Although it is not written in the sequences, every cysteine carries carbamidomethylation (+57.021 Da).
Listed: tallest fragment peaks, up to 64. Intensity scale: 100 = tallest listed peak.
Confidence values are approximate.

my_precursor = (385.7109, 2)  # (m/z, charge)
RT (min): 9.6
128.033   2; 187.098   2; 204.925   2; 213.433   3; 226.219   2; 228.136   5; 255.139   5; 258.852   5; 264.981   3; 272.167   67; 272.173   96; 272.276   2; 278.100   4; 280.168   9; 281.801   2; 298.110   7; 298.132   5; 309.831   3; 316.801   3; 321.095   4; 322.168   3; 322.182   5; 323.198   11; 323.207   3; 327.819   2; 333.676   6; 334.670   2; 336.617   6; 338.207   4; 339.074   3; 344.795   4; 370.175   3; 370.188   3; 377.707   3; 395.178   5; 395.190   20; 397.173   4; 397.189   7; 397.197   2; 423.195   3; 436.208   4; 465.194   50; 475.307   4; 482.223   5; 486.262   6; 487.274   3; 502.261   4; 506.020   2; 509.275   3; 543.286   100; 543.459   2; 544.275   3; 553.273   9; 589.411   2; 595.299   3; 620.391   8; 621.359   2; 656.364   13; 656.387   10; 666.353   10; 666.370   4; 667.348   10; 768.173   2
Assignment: NLGVDPR
Confidence in the match: 90%
Mods: none
Chemical formula: C32H55N11O11
Share of listed intensity explained: 40%
Bond coverage: 4 of 6
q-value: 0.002
Protein: Large ribosomal subunit protein uL1 (rplA, Q9AAG0)
Observed mass: 769.407 Da
Cleavage: one end was not made by the enzyme
Interpreted peaks: b2 at 228.136 | y2-NH3 at 255.139 | y2 at 272.173 | y3-NH3 at 370.175 | b5-NH3 at 482.223 | y4 at 486.262 | y5 at 543.286 | y6 at 656.364

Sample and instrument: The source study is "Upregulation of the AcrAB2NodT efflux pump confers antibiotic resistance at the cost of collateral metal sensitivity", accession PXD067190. Sample from Caulobacter vibrioides. Sample details: material: whole cells (total protein fraction). The enzyme used for digestion was trypsin. Spectra from timsTOF Pro.